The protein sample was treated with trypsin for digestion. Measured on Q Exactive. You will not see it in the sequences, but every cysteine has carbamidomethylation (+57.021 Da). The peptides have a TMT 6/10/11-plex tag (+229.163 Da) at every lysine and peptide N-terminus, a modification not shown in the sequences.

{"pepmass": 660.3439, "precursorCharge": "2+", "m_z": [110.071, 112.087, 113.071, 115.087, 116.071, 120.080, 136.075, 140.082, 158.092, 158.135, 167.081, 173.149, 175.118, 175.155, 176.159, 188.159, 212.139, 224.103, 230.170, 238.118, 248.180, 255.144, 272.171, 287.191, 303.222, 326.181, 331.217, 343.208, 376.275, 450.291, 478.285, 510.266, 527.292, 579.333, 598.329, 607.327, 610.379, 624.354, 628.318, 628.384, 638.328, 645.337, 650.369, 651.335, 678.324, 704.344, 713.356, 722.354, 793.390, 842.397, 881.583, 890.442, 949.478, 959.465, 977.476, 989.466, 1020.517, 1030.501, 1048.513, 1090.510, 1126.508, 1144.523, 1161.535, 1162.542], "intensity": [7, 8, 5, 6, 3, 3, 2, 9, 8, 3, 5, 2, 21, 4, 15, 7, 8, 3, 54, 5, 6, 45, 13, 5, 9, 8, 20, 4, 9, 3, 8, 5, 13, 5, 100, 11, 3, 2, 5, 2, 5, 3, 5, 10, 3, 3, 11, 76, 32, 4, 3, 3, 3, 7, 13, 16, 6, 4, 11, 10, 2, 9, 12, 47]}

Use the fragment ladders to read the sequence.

The precursor sits at m/z 660.3439 with charge 2+, so the neutral mass is 1318.673 Da.

y ions in order from the C-terminus, measured from water plus a proton (19.018):
y1 175.118: +156.100 = R
y2 272.171: +97.053 = P
y3 343.208: +71.037 = A
y5 527.292: +184.084 = a gap, perhaps P + S
y6 598.329: +71.037 = A
y7 713.356: +115.027 = D
y8 842.397: +129.041 = E
y9 989.466: +147.069 = F
From the last y ion to the intact peptide (MH+): 330.21 = T with the terminal +229.16

In the b series, reading runs from the N-terminus and begins at a proton (1.007):
b1 331.217: +330.210 = T with the terminal +229.16
b2 478.285: +147.068 = F
b3 607.327: +129.042 = E
b4 722.354: +115.027 = D
b5 793.390: +71.036 = A
b6 890.442: +97.052 = P
b7 977.476: +87.034 = S
b8 1048.513: +71.037 = A
From the final b ion to the whole peptide (MH+ minus water): 253.16 = a gap, perhaps P + R

Result: TFEDAPSAPR, 1318.672 Da (calculated).

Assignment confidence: 0.99
Assigned peaks:
ion	m/z
immonium R-NH3	112.087
immonium F	120.080
y1-NH3	158.092
y1	175.118
intact tag	230.170
y2-NH3	255.144
y2	272.171
a1	303.222
y3-NH3	326.181
b1	331.217
y3	343.208
a2	450.291
b2	478.285
y5-NH3	510.266
y5	527.292
a3	579.333
y6	598.329
b3	607.327
precursor-H2O²⁺	651.335
b4-H2O	704.344
y7	713.356
b4	722.354
b5	793.390
y8	842.397
b6	890.442
a7	949.478
b7-H2O	959.465
b7	977.476
y9	989.466
a8	1020.517
b8-H2O	1030.501
b8	1048.513